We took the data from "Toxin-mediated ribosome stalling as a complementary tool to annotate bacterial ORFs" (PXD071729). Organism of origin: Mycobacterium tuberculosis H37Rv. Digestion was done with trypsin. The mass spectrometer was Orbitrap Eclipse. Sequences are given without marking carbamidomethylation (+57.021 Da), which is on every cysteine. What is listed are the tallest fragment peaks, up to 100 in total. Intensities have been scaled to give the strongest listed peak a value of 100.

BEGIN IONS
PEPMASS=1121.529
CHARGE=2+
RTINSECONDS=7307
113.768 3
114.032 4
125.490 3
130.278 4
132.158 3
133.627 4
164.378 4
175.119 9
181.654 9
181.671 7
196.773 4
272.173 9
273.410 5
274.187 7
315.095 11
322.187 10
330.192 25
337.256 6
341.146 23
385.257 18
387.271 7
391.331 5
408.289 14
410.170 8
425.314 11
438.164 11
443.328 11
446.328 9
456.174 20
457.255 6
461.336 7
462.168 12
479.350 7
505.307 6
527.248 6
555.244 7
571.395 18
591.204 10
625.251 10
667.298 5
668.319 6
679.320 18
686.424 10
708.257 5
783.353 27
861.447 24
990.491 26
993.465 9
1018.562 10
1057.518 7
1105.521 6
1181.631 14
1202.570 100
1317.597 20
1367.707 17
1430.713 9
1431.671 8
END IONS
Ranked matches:
1) GSIPAGDDVLDPDEPTYDLPR - fairly high, 90%
Modifications: none
Chemical formula: C97H148N24O37
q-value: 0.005
Taxon: Mycobacterium tuberculosis
Ions assigned: 175.119 (y(1)) | 272.173 (y(2)) | 385.257 (y(3)) | 861.447 (y(7)) | 990.491 (y(8)) | 1105.521 (y(9)) | 1202.570 (y(10)) | 1317.597 (y(11)) | 341.146 (int PAGD) | 456.174 (int PAGDD) | 555.244 (int PAGDDV)